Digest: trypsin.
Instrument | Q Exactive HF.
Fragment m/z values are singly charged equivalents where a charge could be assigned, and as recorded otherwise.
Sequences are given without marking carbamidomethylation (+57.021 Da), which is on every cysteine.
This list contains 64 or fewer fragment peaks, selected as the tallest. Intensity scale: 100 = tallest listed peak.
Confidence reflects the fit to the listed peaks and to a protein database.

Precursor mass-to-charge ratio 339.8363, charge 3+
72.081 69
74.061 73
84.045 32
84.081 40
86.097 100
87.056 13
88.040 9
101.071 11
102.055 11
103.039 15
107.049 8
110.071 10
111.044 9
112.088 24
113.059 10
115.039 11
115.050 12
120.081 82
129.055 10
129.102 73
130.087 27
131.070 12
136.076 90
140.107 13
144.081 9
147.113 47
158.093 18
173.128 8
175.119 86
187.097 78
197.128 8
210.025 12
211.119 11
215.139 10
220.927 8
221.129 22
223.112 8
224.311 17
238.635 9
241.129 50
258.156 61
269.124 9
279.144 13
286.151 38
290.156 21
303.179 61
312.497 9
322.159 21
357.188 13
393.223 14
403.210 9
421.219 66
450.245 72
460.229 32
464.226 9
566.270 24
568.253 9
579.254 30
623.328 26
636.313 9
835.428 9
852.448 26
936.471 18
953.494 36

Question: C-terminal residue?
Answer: R, that is, arginine.

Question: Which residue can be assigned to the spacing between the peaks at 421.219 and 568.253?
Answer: Here the gap is 147.034, a match for methionine (M) with oxidation with its residue mass of 147.035.

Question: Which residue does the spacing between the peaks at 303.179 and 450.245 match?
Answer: The separation is 147.066, consistent with phenylalanine (F) at residue mass 147.068.

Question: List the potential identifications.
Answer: TRYM[Oxidation]FQR (confident, 99%)

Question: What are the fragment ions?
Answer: y1+ 175.119, y2+ 303.179, y3+ 450.245, b2+ 258.156, b3+ 421.219, b4+ 568.253, y1-NH3+ 158.093, y2-NH3+ 286.151, y6-CH4SO+ 852.448, b2-NH3+ 241.129, b3-H2O+ 403.210, a1+ 74.061, a3+ 393.223, immonium Q-NH3 84.045, immonium Q 101.071, immonium R-NH3 112.088, immonium F 120.081, immonium Y 136.076

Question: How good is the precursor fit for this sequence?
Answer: Calculated m/z 339.8360 implies an error of +0.9 ppm.